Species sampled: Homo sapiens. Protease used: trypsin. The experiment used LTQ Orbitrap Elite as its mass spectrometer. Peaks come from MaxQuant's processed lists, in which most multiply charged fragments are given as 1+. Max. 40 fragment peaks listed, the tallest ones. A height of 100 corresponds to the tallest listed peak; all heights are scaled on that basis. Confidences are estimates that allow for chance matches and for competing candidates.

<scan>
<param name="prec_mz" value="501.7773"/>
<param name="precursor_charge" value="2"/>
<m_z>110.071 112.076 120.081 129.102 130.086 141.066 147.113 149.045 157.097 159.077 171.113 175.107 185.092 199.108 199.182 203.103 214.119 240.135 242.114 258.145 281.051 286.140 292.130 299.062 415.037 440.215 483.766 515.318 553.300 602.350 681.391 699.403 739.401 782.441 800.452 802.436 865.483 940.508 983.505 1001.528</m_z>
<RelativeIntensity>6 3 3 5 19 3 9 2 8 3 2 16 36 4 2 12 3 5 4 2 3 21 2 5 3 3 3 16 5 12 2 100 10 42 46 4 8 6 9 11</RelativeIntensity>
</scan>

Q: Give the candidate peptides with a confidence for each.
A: TTTPSPSAIK (confidence 0.99)

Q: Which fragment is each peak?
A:
ion	m/z
y7	699.403
y8	800.452
y8-H2O	782.441
b2-H2O	185.092
b3-H2O	286.140
y1-NH3	130.086
a2	175.107
y5	515.318
b2	203.103
y6	602.350
y1	147.113
internal PSPSAI	553.300
y1-H2O	129.102
internal TP	199.108
internal SA-H2O	141.066
internal PSPSA	440.215
internal SA	159.077
internal TP-CO	171.113
y7-H2O	681.391